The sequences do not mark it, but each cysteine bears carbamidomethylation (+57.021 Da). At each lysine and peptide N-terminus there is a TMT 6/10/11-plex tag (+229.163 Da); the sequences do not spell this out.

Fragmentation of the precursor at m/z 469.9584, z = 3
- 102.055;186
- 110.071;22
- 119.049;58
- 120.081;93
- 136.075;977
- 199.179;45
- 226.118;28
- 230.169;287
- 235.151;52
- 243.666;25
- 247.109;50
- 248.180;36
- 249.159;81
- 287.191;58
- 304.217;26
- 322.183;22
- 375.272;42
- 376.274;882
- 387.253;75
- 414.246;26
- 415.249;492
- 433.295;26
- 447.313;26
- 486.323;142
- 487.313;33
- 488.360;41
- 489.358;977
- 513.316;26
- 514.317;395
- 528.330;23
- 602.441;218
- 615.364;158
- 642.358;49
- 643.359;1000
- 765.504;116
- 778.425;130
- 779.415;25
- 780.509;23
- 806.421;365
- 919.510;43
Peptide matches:
  GQVEYLLK 0.99
Mods: only the fixed ones; Calculated mass: 1406.8539 Da; Explained intensity: 88%; Order not fixed by the main ion series: none
Peak assignments: 376.274 is y1, 489.358 is y2, 602.441 is y3, 765.504 is y4, 287.191 is b1, 415.249 is b2, 514.317 is b3, 643.359 is b4, 806.421 is b5, 919.510 is b6, 387.253 is a2, 486.323 is a3, 615.364 is a4, 778.425 is a5, 102.055 is immonium E, 136.075 is immonium Y, 230.169 is intact tag

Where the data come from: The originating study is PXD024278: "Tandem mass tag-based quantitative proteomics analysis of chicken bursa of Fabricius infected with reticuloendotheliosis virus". Sample origin: Gallus gallus. The proteins underwent trypsin digestion. The instrument in this experiment was Q Exactive Plus; ions were fragmented by HCD.